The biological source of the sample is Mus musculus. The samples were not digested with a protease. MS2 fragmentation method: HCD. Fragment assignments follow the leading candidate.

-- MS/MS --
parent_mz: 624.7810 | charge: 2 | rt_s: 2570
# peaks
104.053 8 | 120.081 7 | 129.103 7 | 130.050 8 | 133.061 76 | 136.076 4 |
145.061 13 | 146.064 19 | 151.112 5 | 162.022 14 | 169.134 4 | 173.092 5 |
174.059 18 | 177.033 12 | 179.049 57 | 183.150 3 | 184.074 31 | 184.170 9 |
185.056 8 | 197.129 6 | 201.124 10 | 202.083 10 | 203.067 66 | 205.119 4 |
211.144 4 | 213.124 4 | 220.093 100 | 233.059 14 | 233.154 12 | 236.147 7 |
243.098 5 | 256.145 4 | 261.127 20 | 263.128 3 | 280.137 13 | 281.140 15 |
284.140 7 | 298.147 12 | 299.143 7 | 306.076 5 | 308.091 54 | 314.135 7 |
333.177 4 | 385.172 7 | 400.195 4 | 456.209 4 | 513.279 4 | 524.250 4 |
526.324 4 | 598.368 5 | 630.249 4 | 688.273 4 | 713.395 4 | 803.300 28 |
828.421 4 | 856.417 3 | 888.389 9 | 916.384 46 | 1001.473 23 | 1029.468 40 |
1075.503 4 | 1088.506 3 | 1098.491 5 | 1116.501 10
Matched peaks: 133.06 y1, 220.09 y2, 333.18 y3, 1075.50 y9, 174.06 b1, 688.27 b5, 803.30 b6, 916.38 b7, 1029.47 b8, 1116.50 b9, 202.08 y2-18, 203.07 y2-17, 828.42 y7-17, 1098.49 b9-18, 146.06 a1, 888.39 a7, 1001.47 a8, 1088.51 a9, 201.12 internal-IS, 400.20 internal-DQR, 513.28 internal-QRDL, 104.05 immonium M
Top hit: [Acetyl]-MDDQRDLISN
Confidence: 99%
Monoisotopic mass: 1247.5452 Da; Share of listed intensity explained: 54%; Protein: H-2 class II histocompatibility antigen gamma chain (Cd74, P04441); Protein positions: 1-10; Neutral mass: 1247.547 Da; Order taken from the database: D2-R5